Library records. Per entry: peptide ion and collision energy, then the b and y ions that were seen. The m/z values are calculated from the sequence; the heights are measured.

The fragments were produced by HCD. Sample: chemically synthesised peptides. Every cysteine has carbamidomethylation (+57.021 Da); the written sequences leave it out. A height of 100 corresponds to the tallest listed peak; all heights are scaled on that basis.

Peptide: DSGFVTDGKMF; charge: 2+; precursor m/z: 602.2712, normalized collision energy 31
166.086  30.0 y1
203.066  24.0 b2
260.088  43.0 b3
297.127  18.0 y2
399.197  3.0 y7^2
407.156  62.0 b4
425.222  13.0 y3
482.243  31.0 y4
506.225  17.0 b5
597.270  22.0 y5
607.272  5.0 b6
698.318  100.0 y6
797.386  78.0 y7
907.416  4.0 b9
944.455  8.0 y8
1001.476  16.0 y9
1038.456  14.0 b10

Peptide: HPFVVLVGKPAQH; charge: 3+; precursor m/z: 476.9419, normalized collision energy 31
156.077  100.0 y1
226.616  7.0 y4^2
235.119  23.0 b2
284.135  4.0 y2
290.664  3.0 y5^2
319.174  2.0 y6^2
347.208  2.0 b6^2
355.172  4.0 y3
368.709  6.0 y7^2
382.187  3.0 b3
425.251  5.0 y8^2
452.225  61.0 y4
474.785  3.0 y9^2
481.256  13.0 b4
524.319  3.0 y10^2
580.324  29.0 b5
597.853  3.0 y11^2
637.342  33.0 y6
646.380  9.0 y12^2
693.408  21.0 b6
736.410  17.0 y7
792.477  6.0 b7
849.498  12.0 b8
948.562  5.0 y9
1047.631  2.0 y10

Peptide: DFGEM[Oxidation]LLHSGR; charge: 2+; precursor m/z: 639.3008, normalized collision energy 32
175.119  10.0 y1
232.140  16.0 y2
263.103  28.0 b2
319.172  56.0 y3
320.124  22.0 b3
341.703  1.0 y6^2
415.221  11.0 y7^2
449.167  15.0 b4
456.231  100.0 y4
479.742  6.0 y8^2
508.253  50.0 y9^2
569.315  75.0 y5
581.787  26.0 y10^2
596.202  8.0 b5
682.399  44.0 y6
709.286  13.0 b6
822.370  6.0 b7
829.435  29.0 y7
958.477  7.0 y8
959.429  8.0 b8
1015.499  31.0 y9

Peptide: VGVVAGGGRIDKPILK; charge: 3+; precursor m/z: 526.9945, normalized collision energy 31
147.113  12.0 y1
157.097  13.0 b2
256.166  33.0 b3
260.197  11.0 y2
355.234  4.0 b4
426.271  1.0 b5
470.334  5.0 y4
548.846  6.0 y10^2
577.356  46.0 y11^2
612.875  100.0 y12^2
662.409  96.0 y13^2
711.943  18.0 y14^2
740.454  73.0 y15^2

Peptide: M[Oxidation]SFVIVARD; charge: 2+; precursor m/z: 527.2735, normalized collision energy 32
235.075  43.0 b2
287.171  1.0 y5^2
290.146  5.0 y2
336.706  1.0 y6^2
361.183  21.0 y3
382.143  46.0 b3
460.251  48.0 y4
481.212  12.0 b4
573.336  100.0 y5
594.296  3.0 b5
672.404  76.0 y6
819.472  47.0 y7
906.504  20.0 y8

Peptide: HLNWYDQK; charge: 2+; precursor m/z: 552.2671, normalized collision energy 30
147.113  25.0 y1
251.150  100.0 b2
275.171  48.1 y2
365.193  17.3 b3
390.198  19.2 y3
551.273  25.0 b4
553.262  17.3 y4
714.336  15.4 b5
739.341  15.4 y5
829.363  82.7 b6
853.384  73.1 y6
957.421  13.5 b7
966.468  42.3 y7

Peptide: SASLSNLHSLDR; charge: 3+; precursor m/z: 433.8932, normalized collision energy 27
159.076  41.0 b2
175.119  11.0 y1
246.108  6.0 b3
290.146  3.0 y2
314.164  8.0 y5^2
370.706  5.0 y6^2
403.230  4.0 y3
427.728  9.0 y7^2
471.244  68.0 y8^2
490.262  30.0 y4
527.786  24.0 y9^2
571.302  100.0 y10^2
606.820  8.0 y11^2
627.321  34.0 y5
740.405  9.0 y6
854.448  6.0 y7
941.480  17.0 y8

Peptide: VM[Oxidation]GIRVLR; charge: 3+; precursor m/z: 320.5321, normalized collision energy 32
175.119  70.0 y1
272.190  10.0 y4^2
288.203  20.0 y2
328.732  15.0 y5^2
357.243  100.0 y6^2
387.271  37.5 y3
430.760  20.0 y7^2

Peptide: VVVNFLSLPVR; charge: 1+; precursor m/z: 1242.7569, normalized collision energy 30
175.119  100.0 y1
199.144  17.0 b2
298.213  13.8 b3
371.240  100.0 y3
412.255  39.4 b4
484.324  33.0 y4
559.324  61.7 b5
571.356  19.2 y5
672.408  28.7 b6
684.440  16.0 y6
759.440  25.5 b7
831.509  18.1 y7
872.524  17.0 b8